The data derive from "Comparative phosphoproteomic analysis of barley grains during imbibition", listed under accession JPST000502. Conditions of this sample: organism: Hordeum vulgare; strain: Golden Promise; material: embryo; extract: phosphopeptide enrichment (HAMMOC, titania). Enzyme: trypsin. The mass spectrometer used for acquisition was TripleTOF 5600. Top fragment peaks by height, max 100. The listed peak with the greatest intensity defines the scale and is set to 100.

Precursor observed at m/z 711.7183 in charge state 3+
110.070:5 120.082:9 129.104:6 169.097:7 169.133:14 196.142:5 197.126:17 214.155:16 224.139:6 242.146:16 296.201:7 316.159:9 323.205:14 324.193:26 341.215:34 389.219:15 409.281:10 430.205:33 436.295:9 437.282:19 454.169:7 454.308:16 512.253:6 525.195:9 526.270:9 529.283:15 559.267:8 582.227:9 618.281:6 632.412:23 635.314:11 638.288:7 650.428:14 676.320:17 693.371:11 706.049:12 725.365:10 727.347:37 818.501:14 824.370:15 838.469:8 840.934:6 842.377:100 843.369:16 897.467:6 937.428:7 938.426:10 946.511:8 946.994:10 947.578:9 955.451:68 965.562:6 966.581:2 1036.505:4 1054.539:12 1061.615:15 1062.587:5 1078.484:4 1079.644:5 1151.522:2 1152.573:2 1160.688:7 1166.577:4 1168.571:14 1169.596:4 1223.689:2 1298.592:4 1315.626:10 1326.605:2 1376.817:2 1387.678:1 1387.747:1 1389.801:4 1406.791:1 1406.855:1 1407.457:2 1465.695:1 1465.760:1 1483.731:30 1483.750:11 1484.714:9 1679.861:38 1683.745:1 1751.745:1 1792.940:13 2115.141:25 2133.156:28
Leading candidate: QLVLPVPAFNVIN(deam)GGSHAGNK, confident, 99%
PTMs: deamidation on N13
Chemical formula: C96H153N27O28
Intensity explained: 68%
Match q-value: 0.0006
Order not fixed by the main ion series: Q1-L2, P5-V6, P7-A8, G14-S16, A18-K21
Peak labels:
110.07 → imm. H
120.08 → imm. F
129.10 → y1-H2O
169.10 → int PA
214.16 → a2
224.14 → b2-H2O
242.15 → b2
323.21 → b3-H2O
324.19 → b3-NH3
341.22 → b3
389.22 → y4
409.28 → int VLPV
436.30 → b4-H2O
437.28 → b4-NH3
454.31 → b4
526.27 → y5
632.41 → b6-H2O
650.43 → b6
706.05 → parent-NH3+++
727.35 → y8
818.50 → b8
824.37 → y9-H2O
842.38 → y9
938.43 → y10-NH3
946.51 → y19++
947.58 → b9-H2O
955.45 → y10
1036.51 → y11-H2O
1054.54 → y11
1061.62 → b10-H2O
1062.59 → b10-NH3
1079.64 → b10
1151.52 → y12-NH3
1160.69 → b11-H2O
1168.57 → y12
1298.59 → y13-NH3
1315.63 → y13
1389.80 → b13-NH3
1406.79 → b13
1465.70 → y15-H2O
1483.73 → y15
1679.86 → y17
1792.94 → y18
2133.16 → parent